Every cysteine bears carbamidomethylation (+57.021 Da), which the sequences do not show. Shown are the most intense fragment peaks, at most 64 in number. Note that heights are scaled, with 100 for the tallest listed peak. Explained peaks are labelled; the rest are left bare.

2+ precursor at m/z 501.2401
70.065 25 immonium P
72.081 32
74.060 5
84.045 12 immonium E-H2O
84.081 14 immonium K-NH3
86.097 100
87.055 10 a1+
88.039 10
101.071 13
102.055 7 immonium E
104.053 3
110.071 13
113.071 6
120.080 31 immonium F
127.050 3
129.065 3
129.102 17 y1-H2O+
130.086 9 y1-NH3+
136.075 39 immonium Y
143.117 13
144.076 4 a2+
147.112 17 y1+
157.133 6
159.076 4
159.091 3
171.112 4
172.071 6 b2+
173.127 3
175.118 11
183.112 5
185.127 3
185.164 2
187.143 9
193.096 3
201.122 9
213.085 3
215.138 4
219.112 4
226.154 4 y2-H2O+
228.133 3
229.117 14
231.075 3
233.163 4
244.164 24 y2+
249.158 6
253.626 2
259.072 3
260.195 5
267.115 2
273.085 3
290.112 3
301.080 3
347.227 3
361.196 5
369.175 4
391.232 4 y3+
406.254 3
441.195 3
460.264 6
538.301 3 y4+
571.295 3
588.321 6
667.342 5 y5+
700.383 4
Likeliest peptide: NGYEFFPK [very high, 99%]
PTMs: none; Calculated mass: 1000.4654 Da; Bond coverage: 6 of 7; Protein match: Tripeptidyl-peptidase 2 (TPP2, A0A671TKE1); Location: 116-123; Protein's organism: Sparus aurata; Neutral mass: 1000.466 Da; Order taken from the database: N1-G2

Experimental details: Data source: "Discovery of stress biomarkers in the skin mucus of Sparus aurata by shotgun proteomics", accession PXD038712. Species: Sparus aurata. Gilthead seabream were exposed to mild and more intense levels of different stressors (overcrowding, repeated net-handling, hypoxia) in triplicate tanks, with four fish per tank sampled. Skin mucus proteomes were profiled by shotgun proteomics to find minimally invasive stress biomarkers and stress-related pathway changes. Experimental condition: material: skin mucus; treatment: hypoxia. The peptides come from proteins digested with trypsin. Which instrument? Q Exactive.